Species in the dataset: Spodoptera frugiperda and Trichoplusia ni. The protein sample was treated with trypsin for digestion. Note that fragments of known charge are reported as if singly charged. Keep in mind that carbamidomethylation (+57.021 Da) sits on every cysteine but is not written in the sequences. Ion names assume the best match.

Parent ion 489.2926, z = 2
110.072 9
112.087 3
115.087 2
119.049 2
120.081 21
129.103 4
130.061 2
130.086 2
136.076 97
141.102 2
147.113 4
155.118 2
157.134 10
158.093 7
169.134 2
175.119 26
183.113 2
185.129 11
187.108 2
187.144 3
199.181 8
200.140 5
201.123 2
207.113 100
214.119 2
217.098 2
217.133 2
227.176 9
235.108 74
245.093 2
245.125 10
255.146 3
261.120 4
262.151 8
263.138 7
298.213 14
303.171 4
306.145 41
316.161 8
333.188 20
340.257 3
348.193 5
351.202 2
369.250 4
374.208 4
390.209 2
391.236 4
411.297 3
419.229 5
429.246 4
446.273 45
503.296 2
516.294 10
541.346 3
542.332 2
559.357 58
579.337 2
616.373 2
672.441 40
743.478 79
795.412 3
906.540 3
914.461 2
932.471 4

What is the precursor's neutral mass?
That works out to 976.571 Da: (m/z − 1.00728) × 2.

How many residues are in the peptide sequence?
Length: 9 residues.

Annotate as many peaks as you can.
175.12 [y1], 262.15 [y2], 333.19 [y3], 446.27 [y4], 559.36 [y5], 672.44 [y6], 743.48 [y7], 906.54 [y8], 235.11 [b2], 306.15 [b3], 419.23 [b4], 158.09 [y1-NH3], 245.13 [y2-NH3], 316.16 [y3-NH3], 429.25 [y4-NH3], 541.35 [y5-H2O], 542.33 [y5-NH3], 217.10 [b2-H2O], 207.11 [a2], 391.24 [a4], 157.13 [internal AL-CO], 185.13 [internal AL], 199.18 [internal LL-CO], 227.18 [internal LL], 298.21 [internal ALL], 340.26 [internal LLL], 348.19 [internal YAL], 411.30 [internal ALLL], 112.09 [imm(R-NH3)], 136.08 [imm(Y)]

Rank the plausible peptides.
AYALLLASR, probability 0.99

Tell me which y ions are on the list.
y1, y2, y3, y4, y5, y6, y7 and y8.

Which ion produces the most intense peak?
The signal at m/z 207.113 corresponds to a2, namely the first 2 residues (AY), charge 1+, minus CO.

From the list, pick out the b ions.
b2, b3 and b4.